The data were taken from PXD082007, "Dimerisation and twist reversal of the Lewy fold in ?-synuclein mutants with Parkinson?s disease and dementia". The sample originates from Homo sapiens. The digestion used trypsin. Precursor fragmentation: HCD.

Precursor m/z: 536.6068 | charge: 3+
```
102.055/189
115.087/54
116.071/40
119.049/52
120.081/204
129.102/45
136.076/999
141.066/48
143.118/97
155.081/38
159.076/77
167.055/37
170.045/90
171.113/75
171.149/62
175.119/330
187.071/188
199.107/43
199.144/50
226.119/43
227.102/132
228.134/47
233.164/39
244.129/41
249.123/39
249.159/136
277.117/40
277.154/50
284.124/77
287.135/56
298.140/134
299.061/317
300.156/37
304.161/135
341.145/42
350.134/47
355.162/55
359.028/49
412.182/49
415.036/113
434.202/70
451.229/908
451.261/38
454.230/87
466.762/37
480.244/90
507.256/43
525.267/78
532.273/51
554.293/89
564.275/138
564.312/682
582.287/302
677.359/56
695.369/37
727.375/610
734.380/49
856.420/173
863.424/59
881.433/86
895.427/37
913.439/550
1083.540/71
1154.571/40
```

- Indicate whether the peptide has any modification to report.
  None to report.

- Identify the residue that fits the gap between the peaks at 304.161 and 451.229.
  With a residue mass of 147.068, phenylalanine (F) matches the gap of 147.068.

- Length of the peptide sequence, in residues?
  Length: 15 residues.

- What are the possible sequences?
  {"LGGPEAGLGEYLFER": "99%"}

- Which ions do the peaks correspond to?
  102.055 Imm-E; 120.081 Imm-F; 136.076 Imm-Y; 143.118 a2; 155.081 internal GP; 159.076 internal GE-CO; 171.113 b2; 175.119 y1; 187.071 internal GE; 199.107 internal PE-CO; 226.119 y3^2+; 227.102 internal PE; 228.134 b3; 249.123 internal FE-CO; 249.159 internal YL-CO; 277.117 internal FE; 277.154 internal YL; 284.124 internal GPE; 287.135 y2-NH3; 298.140 internal PEA; 300.156 internal LGE; 304.161 y2; 341.145 internal GGPE; 350.134 internal GEY; 355.162 internal GPEA; 434.202 y3-NH3; 451.229 y3; 454.230 b5; 507.256 b6-H2O; 525.267 b6; 554.293 a7; 564.275 b7-H2O; 564.312 y4; 582.287 b7; 677.359 b8-H2O; 695.369 b8; 727.375 y5; 734.380 b9-H2O; 856.420 y6; 863.424 b10-H2O; 881.433 b10; 895.427 y7-H2O; 913.439 y7; 1083.540 y9; 1154.571 y10

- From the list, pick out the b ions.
  b2, b3, b5, b6, b7, b8 and b10.

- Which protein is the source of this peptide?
  Ferritin light chain (FTL, P02792), residues 155 to 169.

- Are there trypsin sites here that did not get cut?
  No missed sites.

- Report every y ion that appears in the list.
  y1, y2, y3, y4, y5, y6, y7, y9 and y10.